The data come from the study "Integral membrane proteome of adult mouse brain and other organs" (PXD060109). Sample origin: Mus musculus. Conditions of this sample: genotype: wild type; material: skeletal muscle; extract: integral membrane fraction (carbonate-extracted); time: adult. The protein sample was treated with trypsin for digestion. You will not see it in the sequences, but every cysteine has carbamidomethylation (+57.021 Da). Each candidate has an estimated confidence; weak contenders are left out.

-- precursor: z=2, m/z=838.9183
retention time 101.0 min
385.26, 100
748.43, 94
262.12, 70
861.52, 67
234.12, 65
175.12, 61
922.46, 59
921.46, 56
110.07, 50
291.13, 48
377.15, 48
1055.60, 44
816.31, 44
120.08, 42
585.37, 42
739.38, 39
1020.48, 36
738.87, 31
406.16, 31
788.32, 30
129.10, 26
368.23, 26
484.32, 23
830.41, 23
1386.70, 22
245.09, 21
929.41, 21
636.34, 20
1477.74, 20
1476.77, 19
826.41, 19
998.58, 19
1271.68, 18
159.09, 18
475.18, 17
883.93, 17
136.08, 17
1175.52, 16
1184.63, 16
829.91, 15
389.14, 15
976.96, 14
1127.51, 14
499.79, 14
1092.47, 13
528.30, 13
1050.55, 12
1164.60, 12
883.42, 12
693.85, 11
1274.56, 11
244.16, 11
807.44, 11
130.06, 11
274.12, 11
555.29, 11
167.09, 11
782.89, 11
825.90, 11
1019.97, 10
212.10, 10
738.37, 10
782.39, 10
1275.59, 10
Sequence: (fo)-YVDSEGHLYTVPIR (leaning)
Precursor neutral mass: 1675.822 Da
Peak labels:
110.07	imm H
136.08	imm Y
175.12	y1
291.13	b2
368.23	y3-NH3
385.26	y3
406.16	b3
475.18	b4-H2O
484.32	y4
499.79	y8++
528.30	y9++
585.37	y5
636.34	y11++
693.85	y12++
748.43	y6
788.32	a7
816.31	b7
829.91	parent-H2O++
830.41	parent-NH3++
861.52	y7
929.41	b8
998.58	y8
1055.60	y9
1092.47	b9
1184.63	y10
1271.68	y11
1274.56	b11-H2O
1386.70	y12